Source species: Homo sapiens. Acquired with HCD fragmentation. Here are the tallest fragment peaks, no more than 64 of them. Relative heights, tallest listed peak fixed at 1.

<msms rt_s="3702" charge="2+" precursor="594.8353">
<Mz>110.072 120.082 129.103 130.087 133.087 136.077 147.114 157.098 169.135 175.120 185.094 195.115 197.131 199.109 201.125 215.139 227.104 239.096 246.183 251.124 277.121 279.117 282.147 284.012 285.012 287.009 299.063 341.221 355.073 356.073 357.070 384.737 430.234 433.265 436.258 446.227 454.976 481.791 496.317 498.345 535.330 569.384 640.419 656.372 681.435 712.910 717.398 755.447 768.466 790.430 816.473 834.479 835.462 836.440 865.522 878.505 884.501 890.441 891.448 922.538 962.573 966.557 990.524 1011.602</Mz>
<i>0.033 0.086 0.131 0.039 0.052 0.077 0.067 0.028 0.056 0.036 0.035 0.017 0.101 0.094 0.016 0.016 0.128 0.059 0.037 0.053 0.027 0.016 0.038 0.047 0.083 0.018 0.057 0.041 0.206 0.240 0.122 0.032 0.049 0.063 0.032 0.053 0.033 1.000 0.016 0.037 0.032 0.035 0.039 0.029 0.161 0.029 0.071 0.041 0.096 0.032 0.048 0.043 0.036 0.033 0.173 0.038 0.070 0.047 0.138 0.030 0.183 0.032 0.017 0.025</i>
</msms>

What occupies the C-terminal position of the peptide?
K (lysine).

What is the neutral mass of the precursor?
It is 1187.656 Da, since (m/z − 1.00728) × 2 gives that value.

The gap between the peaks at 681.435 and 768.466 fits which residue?
A residue mass of 87.032, that of serine (S), matches the observed gap of 87.031.

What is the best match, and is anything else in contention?
PEPPSPGPALVK
Confidence: probable, 90%

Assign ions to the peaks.
129.103 is y1-H2O, 130.087 is y1-NH3, 147.114 is y1, 157.098 is internal-PS-CO, 185.094 is internal-PS, 195.115 is internal-PP, 199.109 is a2, 227.104 is b2, 246.183 is y2, 282.147 is internal-PPS, 341.221 is y7(2+), 384.737 is y8(2+), 433.265 is y9(2+), 436.258 is internal-PGPAL, 481.791 is y10(2+), 535.330 is internal-PGPALV, 681.435 is y7, 768.466 is y8, 865.522 is y9, 962.573 is y10

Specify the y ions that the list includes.
y1, y2, y7, y8, y9 and y10.